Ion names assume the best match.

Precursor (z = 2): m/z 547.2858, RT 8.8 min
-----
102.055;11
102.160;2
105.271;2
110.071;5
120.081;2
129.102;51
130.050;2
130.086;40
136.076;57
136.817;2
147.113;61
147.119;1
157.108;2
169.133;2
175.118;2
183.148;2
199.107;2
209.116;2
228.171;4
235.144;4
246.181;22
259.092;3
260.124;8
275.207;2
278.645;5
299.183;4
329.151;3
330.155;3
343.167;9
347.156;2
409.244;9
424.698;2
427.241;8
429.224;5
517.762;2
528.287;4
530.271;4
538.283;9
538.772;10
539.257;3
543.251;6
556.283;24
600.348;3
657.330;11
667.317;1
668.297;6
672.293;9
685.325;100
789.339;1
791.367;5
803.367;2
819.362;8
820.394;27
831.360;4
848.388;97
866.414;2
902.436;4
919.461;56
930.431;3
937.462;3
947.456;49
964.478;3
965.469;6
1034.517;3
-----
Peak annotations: {"147.113": "y(1) +K", "275.207": "y(2) +K", "937.462": "y(8)", "543.251": "b(5)", "672.293": "b(6) +E", "819.362": "b(7) +F", "947.456": "b(8) +K", "129.102": "y(1)-H2O", "130.086": "y(1)-NH3", "930.431": "b(8)-NH3", "791.367": "a(7)", "919.461": "a(8)", "538.283": "p-H2O^2", "538.772": "p-NH3^2", "102.055": "immonium E", "120.081": "immonium F"}
Peptide: RGDVDEFKK (0.99)
Modified residues: none; Calculated mass: 1092.5564 Da; Intensity explained: 41%; Organism: Homo sapiens; Observed mass: 1092.557 Da; Stretches of unproven order: G2-D5

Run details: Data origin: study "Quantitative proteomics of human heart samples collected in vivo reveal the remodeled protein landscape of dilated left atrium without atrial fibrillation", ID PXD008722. The sample under study is from Homo sapiens. Recorded for this sample: material: right atrium biopsy; clinical group: mitral valve regurgitation; fraction: 7. Protein cleavage by trypsin. Spectra were recorded on Q Exactive using HCD fragmentation.